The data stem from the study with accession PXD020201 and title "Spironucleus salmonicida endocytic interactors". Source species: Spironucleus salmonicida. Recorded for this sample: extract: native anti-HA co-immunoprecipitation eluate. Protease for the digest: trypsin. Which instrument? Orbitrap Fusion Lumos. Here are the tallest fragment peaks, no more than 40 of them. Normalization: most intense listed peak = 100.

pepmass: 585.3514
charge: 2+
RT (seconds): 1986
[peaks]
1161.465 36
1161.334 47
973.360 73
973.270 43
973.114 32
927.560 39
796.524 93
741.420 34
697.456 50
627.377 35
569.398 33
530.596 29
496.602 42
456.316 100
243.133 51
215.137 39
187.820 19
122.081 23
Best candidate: ELMVQLPLVK
Match confidence: very high, 99%
PTMs: none; Elemental formula: C54H96N12O14S; Calculated monoisotopic mass: 1168.6890 Da; Matched intensity: 50%; Backbone bonds with an ion: 5 of 9; Observed mass: 1168.688 Da; Order not fixed by the main ion series: E1-L2, P7-K10
Fragment ions:
a2 215.137
b2 243.133
y4 456.316
y5 569.398
y6 697.456
y7 796.524
y8 927.560